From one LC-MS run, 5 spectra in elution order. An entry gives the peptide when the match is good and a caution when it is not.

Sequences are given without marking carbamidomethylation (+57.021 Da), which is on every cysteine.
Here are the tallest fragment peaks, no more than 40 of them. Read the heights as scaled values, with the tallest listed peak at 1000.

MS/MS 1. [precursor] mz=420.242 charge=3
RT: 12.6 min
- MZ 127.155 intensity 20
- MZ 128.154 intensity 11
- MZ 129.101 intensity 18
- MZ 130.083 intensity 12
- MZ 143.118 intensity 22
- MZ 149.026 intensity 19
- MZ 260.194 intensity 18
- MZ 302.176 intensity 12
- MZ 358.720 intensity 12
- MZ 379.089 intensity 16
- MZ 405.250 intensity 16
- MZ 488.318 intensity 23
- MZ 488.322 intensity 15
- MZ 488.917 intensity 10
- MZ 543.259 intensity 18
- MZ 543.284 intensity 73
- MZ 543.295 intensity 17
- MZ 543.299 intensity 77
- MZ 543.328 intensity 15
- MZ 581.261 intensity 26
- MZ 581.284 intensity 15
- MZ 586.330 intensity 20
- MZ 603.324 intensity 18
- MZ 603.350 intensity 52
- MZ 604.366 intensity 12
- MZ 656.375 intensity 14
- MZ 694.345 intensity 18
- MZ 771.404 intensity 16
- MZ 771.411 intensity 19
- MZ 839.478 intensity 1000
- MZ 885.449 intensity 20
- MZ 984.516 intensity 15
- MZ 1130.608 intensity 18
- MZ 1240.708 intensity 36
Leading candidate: SEALAAIDVLTR
Est. probability: 35%
Close rivals: anything else, probability 65%
Ion assignments:
| m/z | ion |
|---|---|
| 488.318 | y4 |
| 603.350 | y5 |
| 302.176 | y5^2+ |
| 358.720 | y6^2+ |
| 586.330 | y11^2+ |
| 543.284 | b6 |
| 771.404 | b8 |

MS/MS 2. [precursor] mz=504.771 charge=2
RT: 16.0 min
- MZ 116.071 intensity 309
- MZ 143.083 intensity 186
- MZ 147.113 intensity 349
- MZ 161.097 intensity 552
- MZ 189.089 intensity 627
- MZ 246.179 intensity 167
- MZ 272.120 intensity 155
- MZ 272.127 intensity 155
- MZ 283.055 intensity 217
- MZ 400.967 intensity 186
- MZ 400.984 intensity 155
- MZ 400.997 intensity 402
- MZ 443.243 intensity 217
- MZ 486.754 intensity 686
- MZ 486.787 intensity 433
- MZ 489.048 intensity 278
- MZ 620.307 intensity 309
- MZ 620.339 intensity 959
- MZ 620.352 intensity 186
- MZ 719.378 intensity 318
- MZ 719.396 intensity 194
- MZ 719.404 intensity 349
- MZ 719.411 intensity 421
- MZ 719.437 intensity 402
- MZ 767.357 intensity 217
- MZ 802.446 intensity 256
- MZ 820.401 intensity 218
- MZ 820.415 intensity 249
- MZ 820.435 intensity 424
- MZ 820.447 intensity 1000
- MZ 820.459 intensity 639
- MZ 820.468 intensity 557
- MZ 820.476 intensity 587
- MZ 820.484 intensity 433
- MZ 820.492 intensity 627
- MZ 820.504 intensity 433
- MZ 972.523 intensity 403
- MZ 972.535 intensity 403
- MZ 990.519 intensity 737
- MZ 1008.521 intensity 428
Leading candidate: STTVNPYVK
Est. probability: 85%
Close rivals: anything else, probability 15%
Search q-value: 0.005
Residues the ladder does not order: S1-T2, N5-Y7
Ion assignments:
| m/z | ion |
|---|---|
| 147.113 | y1 |
| 246.179 | y2 |
| 620.339 | y5 |
| 719.411 | y6 |
| 820.459 | y7 |
| 189.089 | b2 |
| 802.446 | y7-H2O |
| 272.127 | b3-H2O |

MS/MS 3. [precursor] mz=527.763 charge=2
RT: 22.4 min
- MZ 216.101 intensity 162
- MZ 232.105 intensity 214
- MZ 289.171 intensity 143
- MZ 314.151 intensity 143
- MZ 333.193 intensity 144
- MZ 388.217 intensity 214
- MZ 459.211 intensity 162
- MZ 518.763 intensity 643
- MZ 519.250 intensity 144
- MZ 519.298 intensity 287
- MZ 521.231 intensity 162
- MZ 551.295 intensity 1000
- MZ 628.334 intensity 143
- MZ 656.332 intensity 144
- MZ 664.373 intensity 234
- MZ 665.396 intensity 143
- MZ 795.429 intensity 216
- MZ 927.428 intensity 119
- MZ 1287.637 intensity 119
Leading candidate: QMMIYVNR
Est. probability: 90%
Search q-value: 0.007
Residues the ladder does not order: Q1-M2, Y5-R8
Ion assignments:
| m/z | ion |
|---|---|
| 551.295 | y4 |
| 664.373 | y5 |
| 795.429 | y6 |
| 518.763 | precursor-H2O^2+ |
| 519.250 | precursor-NH3^2+ |

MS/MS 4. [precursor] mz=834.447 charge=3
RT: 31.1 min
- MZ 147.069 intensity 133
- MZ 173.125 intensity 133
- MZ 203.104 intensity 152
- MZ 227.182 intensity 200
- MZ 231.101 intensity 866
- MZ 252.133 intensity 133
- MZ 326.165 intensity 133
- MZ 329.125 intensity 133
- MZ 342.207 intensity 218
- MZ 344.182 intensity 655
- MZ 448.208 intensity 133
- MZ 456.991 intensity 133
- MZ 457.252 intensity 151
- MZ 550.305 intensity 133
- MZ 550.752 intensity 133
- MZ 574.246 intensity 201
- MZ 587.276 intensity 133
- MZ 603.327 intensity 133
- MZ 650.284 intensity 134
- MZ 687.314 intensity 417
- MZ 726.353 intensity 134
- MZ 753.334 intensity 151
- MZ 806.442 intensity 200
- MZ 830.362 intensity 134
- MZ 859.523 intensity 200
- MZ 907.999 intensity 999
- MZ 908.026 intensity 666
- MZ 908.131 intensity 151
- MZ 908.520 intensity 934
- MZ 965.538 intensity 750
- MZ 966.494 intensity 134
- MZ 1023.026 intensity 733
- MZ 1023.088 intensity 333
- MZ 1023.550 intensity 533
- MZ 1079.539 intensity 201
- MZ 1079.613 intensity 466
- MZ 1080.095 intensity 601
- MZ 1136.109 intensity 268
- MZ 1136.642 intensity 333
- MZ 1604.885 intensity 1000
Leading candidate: TELLDDPIPDQVRPIEPDIVAR
Est. probability: 90%
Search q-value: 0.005
Residues the ladder does not order: T1-E2, P7-I8, P9-R22
Ion assignments:
| m/z | ion |
|---|---|
| 1604.885 | y14 |
| 907.999 | y16^2+ |
| 965.538 | y17^2+ |
| 1023.026 | y18^2+ |
| 1136.109 | y20^2+ |
| 231.101 | b2 |
| 344.182 | b3 |
| 687.314 | b6 |
| 326.165 | b3-H2O |
| 203.104 | a2 |

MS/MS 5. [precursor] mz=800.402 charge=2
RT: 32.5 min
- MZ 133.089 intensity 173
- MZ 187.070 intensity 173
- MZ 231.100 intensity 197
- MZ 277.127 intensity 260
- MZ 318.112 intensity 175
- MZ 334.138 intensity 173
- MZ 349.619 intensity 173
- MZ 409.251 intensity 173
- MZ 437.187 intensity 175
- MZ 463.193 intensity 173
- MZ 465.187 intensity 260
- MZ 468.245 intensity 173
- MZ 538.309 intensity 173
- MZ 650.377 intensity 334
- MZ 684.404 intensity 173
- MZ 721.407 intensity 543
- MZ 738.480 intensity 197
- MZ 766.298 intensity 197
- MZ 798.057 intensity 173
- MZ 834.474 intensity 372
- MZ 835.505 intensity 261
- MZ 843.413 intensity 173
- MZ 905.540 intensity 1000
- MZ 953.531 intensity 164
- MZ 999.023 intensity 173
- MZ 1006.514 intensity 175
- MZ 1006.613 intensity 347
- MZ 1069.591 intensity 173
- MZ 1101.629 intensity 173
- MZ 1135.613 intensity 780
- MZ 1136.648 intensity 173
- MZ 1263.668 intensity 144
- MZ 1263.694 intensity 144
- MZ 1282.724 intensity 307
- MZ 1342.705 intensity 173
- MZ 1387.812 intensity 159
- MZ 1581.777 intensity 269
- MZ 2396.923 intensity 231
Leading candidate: MGEFETALASITTTK
Est. probability: 90%
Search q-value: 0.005
Residues the ladder does not order: M1-E3, E5-T6, S10-K15
Ion assignments:
| m/z | ion |
|---|---|
| 650.377 | y6 |
| 721.407 | y7 |
| 905.540 | y9 |
| 1135.613 | y11 |
| 318.112 | b3 |
| 465.187 | b4 |
| 766.298 | b7 |
| 437.187 | a4 |
| 334.138 | int. GEF |

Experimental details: Sample species: Opisthorchis viverrini. The digesting enzyme was trypsin. The mass spectrometer was TripleTOF 6600.